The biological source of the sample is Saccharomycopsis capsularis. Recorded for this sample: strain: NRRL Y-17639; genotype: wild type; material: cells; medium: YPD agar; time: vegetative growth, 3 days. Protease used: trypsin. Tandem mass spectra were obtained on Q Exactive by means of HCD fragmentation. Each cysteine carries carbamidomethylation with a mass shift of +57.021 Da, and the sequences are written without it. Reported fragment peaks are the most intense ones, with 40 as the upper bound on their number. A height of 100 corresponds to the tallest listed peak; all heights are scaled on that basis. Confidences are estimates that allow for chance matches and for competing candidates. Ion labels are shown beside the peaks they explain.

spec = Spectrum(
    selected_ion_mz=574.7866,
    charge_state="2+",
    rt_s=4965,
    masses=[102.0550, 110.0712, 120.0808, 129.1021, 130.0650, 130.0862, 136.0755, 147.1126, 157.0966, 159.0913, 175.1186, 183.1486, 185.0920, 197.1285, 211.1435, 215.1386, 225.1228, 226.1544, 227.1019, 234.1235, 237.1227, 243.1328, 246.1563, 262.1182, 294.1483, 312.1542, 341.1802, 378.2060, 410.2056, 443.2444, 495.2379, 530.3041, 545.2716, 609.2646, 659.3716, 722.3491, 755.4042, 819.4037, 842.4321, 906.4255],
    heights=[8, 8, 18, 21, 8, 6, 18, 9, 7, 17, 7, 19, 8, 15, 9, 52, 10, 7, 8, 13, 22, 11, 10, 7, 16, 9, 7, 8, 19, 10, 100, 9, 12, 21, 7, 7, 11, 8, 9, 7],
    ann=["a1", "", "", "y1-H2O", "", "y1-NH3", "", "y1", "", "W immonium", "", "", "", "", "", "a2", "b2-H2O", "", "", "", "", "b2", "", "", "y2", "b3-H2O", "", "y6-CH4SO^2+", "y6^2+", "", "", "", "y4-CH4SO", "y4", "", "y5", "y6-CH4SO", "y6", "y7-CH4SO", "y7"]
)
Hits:
* ELSPLWEM(+15.99)K, 0.99
Mods: oxidation on M8; Monoisotopic mass: 1147.5583 Da; Precursor error: +0.3 ppm; Share of listed intensity explained: 45%; Backbone bonds with an ion: 6 of 8; Measured neutral mass: 1147.559 Da